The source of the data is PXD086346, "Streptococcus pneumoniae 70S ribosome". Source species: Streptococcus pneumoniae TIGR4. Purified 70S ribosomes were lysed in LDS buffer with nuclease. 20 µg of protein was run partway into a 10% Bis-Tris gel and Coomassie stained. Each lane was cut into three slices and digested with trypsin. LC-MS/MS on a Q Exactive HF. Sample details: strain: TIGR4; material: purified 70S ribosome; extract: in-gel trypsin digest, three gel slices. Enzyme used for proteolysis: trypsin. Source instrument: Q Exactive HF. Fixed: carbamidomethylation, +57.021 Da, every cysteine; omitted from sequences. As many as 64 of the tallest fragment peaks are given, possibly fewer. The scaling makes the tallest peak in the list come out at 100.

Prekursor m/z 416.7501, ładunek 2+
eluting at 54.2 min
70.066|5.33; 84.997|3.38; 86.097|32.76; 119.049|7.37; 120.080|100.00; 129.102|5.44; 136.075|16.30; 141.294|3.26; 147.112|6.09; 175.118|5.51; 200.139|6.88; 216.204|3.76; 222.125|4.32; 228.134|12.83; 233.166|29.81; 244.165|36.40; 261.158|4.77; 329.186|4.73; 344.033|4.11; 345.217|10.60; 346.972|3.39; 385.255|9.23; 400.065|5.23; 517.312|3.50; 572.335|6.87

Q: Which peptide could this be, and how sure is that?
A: FLNITPK (probable, 90%)

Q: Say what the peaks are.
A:
mz,ion
120.080,F immonium
244.165,y2
86.097,L/I immonium
233.166,a2
228.134,internal LN
345.217,y3
200.139,internal LN-CO
572.335,y5
147.112,y1
129.102,y1-H2O
70.066,P immonium
261.158,b2

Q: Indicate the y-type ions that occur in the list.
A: y1, y2, y3 and y5.

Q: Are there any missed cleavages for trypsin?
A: No missed cleavages.

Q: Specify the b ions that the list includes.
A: b2.

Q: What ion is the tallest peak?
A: m/z 120.080 is labelled F immonium, which refers to the immonium ion of phenylalanine.